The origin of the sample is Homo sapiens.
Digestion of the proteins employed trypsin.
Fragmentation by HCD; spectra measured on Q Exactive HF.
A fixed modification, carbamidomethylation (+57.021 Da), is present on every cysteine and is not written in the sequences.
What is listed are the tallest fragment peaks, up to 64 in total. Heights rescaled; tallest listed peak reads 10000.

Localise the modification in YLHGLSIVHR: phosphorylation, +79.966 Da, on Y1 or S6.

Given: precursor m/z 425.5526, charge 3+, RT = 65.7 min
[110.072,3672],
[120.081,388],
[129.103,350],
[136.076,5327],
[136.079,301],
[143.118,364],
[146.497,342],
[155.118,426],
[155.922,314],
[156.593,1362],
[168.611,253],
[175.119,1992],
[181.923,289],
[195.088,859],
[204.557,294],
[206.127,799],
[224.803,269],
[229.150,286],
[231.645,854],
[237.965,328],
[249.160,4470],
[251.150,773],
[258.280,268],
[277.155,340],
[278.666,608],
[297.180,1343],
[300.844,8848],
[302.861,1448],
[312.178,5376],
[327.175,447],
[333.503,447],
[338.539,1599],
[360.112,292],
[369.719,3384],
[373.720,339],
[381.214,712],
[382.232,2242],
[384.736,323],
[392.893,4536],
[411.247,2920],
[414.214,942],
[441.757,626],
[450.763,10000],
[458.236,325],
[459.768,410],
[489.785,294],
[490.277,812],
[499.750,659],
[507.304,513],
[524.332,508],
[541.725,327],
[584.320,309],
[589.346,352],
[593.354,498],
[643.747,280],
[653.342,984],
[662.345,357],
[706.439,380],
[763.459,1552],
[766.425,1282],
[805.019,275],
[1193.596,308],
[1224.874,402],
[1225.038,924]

The modification is placed on S6, which gives YLHGLS(+79.97)IVHR. Placement on S6 fits b2 at 277.155, b3 at 414.214 and y8(2+) at 499.750; placement on Y1 does not.

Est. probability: 0.99
Ion assignments: 175.119 -> y1 | 312.178 -> y2 | 156.593 -> y2(2+) | 411.247 -> y3 | 206.127 -> y3(2+) | 524.332 -> y4 | 499.750 -> y8(2+) | 333.503 -> y8(3+) | 277.155 -> b2 | 414.214 -> b3 | 584.320 -> b5 | 507.304 -> y4-17 | 593.354 -> y5-98 | 297.180 -> y5-98(2+) | 706.439 -> y6-98 | 763.459 -> y7-98 | 382.232 -> y7-98(2+) | 450.763 -> y8-98(2+) | 653.342 -> b6-98 | 327.175 -> b6-98(2+) | 766.425 -> b7-98 | 249.160 -> a2 | 392.893 -> parent-98(3+) | 195.088 -> int(HG) | 251.150 -> int(LH) | 110.072 -> immonium H | 136.076 -> immonium Y